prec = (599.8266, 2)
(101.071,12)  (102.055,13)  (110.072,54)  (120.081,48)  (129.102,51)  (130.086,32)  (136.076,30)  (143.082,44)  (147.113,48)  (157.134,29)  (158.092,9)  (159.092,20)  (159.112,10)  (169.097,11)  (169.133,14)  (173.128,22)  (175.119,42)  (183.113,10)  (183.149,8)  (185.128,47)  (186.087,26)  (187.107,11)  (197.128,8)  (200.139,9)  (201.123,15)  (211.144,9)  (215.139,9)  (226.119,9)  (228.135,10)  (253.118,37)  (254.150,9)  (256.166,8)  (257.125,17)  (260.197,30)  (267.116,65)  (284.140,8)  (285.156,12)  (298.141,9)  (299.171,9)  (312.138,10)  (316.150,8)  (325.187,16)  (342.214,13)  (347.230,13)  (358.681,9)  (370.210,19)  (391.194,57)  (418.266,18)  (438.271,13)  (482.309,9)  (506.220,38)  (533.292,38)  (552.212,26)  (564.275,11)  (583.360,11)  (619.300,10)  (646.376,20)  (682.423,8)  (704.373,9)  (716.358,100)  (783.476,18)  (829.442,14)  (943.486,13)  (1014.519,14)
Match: LAANLPLN[Deamidated]SER 0.99
Mods: deamidation on N8
Theoretical neutral mass: 1197.6354 Da
Matched intensity: 37%
Backbone bonds with an ion: 8 of 10
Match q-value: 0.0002
Protein match: Coatomer subunit beta' (beta'COP, O62621)
Organism: Drosophila melanogaster
Observed mass: 1197.639 Da
Residues the ladder does not order: L1-A2, S9-E10
Annotated peaks: 102.055 (imm. E), 157.134 (a2), 158.092 (y1-NH3), 175.119 (y1), 185.128 (b2), 256.166 (b3), 257.125 (AAN internal), 298.141 (LN[Deamidated]S-H2O internal), 299.171 (ANL internal), 316.150 (LN[Deamidated]S internal), 325.187 (NLP internal), 342.214 (a4), 358.681 (y6++), 370.210 (b4), 391.194 (y3), 438.271 (NLPL internal), 506.220 (y4), 619.300 (y5), 716.358 (y6), 829.442 (y7), 943.486 (y8), 1014.519 (y9)

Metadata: Organism(s): Drosophila melanogaster. The peptides result from digestion with trypsin. Spectra were acquired by HCD fragmentation; the instrument was Q Exactive.